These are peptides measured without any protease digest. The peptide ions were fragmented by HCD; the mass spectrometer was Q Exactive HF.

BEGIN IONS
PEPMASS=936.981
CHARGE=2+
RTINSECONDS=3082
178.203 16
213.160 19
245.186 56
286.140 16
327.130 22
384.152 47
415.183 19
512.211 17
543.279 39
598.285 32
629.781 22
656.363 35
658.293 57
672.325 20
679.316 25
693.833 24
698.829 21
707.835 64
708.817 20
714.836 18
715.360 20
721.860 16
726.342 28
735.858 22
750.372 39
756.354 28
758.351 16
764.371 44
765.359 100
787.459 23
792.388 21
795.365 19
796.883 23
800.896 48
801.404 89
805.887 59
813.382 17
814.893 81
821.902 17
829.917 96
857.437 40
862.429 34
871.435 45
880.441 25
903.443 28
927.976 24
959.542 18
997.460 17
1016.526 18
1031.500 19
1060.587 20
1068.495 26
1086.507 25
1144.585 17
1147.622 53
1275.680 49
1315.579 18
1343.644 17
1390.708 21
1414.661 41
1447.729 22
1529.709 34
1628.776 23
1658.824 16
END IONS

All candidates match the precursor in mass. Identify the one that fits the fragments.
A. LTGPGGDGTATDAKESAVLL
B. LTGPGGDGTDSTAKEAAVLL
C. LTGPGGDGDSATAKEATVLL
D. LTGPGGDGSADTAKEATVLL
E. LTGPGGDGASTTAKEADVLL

E, i.e. LTGPGGDGASTTAKEADVLL.

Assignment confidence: confident
Identified fragments:
  245.186 y2 +LL
  787.459 y7
  959.542 y9 +TA
  1060.587 y10 +T
  1147.622 y11 +S
  1275.680 y13 +GA
  1390.708 y14 +D
  1447.729 y15 +G
  801.404 y17²⁺ +PG
  1658.824 y18 +G
  829.917 y18²⁺
  880.441 y19²⁺ +T
  598.285 b7
  726.342 b9 +GA
  813.382 b10 +S
  1086.507 b13 +TTA
  1343.644 b15 +KE
  672.325 b15²⁺
  1529.709 b17 +AD
  765.359 b17²⁺
  1628.776 b18 +V
  814.893 b18²⁺
  871.435 b19²⁺ +L
  715.360 y15-H2O²⁺
  795.365 b10-H2O
  997.460 b12-H2O
  1068.495 b13-H2O
  756.354 b17-H2O²⁺
  805.887 b18-H2O²⁺
  862.429 b19-H2O²⁺
  927.976 precursor-H2O²⁺
  213.160 int. VL
  286.140 int. ADV
  327.130 int. PGGD
  384.152 int. PGGDG
  415.183 int. EADV